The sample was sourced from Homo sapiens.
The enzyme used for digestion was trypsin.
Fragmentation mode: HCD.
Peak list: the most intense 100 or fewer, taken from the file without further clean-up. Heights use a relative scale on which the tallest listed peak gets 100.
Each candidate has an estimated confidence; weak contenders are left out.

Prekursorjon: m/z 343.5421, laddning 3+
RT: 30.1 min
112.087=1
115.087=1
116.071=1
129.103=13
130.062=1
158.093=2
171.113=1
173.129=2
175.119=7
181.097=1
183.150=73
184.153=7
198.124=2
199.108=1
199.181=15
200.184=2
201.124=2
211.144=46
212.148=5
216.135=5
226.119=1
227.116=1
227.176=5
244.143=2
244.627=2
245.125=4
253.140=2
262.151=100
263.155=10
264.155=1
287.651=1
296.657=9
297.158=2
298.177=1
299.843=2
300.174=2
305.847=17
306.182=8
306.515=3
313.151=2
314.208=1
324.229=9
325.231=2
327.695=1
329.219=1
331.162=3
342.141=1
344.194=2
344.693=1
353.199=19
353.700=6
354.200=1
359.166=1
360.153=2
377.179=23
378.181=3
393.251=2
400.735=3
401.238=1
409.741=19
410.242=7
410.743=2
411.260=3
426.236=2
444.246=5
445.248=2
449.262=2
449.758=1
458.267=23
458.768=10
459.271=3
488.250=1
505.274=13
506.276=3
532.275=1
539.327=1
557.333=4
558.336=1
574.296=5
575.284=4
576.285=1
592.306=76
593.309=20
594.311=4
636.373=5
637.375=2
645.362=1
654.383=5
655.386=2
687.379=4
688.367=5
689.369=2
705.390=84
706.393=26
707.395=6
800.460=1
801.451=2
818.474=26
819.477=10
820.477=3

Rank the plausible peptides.
LPLLSKDSR (prob. 99%)

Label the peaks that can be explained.
immonium R-NH3	112.087
y1-NH3	158.093
int. LS-CO	173.129
y1	175.119
a2	183.150
a2 isotope	184.153
int. SK-H2O	198.124
int. LL-CO	199.181
int. LL-CO isotope	200.184
int. LS	201.124
b2	211.144
b2 isotope	212.148
int. SK	216.135
int. LL	227.176
y2-H2O	244.143
y4-NH3++	244.627
y2-NH3	245.125
y4++	253.140
y2	262.151
y2 isotope	263.155
y2 2nd isotope	264.155
y5-H2O++	287.651
y5++	296.657
y5++ isotope	297.158
y8+++	305.847
y8+++ isotope	306.182
y8+++ 2nd isotope	306.515
int. SKD-H2O	313.151
int. LLS	314.208
b3	324.229
b3 isotope	325.231
int. LSK	329.219
int. SKD	331.162
y6++	353.199
y6++ isotope	353.700
y6++ 2nd isotope	354.200
y3-H2O	359.166
y3-NH3	360.153
y3	377.179
y3 isotope	378.181
y7-H2O++	400.735
y7-H2O++ isotope	401.238
y7++	409.741
y7++ isotope	410.242
y7++ 2nd isotope	410.743
int. PLLS	411.260
int. LSKD	444.246
int. LSKD isotope	445.248
y8-H2O++	449.262
y8++	458.267
y8++ isotope	458.768
y8++ 2nd isotope	459.271
y4-NH3	488.250
y4	505.274
y4 isotope	506.276
y5-H2O	574.296
y5-NH3	575.284
y5-NH3 isotope	576.285
y5	592.306
y5 isotope	593.309
y5 2nd isotope	594.311
int. PLLSKD	654.383
int. PLLSKD isotope	655.386
y6-H2O	687.379
y6-NH3	688.367
y6-NH3 isotope	689.369
y6	705.390
y6 isotope	706.393
y6 2nd isotope	707.395
y7-H2O	800.460
y7-NH3	801.451
y7	818.474
y7 isotope	819.477
y7 2nd isotope	820.477